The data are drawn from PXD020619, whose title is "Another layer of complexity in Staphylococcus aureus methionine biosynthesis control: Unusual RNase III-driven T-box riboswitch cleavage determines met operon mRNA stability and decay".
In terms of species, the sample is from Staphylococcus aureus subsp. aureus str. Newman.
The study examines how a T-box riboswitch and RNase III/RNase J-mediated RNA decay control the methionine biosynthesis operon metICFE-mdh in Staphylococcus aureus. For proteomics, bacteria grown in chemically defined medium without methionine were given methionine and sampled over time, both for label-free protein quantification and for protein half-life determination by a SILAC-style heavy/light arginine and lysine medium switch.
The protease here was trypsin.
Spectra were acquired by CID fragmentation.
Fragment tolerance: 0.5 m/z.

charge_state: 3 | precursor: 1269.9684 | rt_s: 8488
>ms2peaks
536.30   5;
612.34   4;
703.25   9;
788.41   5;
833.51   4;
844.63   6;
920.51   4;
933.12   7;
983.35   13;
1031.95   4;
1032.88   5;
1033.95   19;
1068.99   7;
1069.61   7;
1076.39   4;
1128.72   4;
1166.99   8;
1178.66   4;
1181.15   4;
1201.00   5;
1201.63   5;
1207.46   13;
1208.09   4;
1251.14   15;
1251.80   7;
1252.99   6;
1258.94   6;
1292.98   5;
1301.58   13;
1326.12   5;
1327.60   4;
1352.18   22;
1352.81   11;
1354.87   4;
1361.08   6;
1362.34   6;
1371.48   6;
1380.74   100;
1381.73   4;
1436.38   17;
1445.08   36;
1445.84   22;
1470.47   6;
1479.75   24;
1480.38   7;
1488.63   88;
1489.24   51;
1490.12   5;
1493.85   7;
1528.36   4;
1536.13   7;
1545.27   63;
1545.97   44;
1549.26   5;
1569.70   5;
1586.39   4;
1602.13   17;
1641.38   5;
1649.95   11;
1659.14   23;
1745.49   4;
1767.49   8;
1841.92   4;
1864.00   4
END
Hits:
- YLSENLLSEGTTSYLATTMTQSTDKIDNALTNIAK (confidence 90%)
PTMs: none | Chemical formula: C163H267N41O61S | Monoisotopic mass: 3806.8772 Da | Precursor mass error: +1.6 ppm | Cleavages seen: 10 of 34 | Protein's organism: Staphylococcus aureus | Observed mass: 3806.883 Da
Peak identities: 703.25: b6-NH3, 833.51: b7, 844.63: y8, 920.51: b8, 983.35: y18++, 1033.95: y19++, 1068.99: y20++, 1207.46: b11 or y22++, 1301.58: y24++, 1352.18: y25++, 1445.08: y27++, 1488.63: y28++, 1545.27: y29++, 1864.00: y17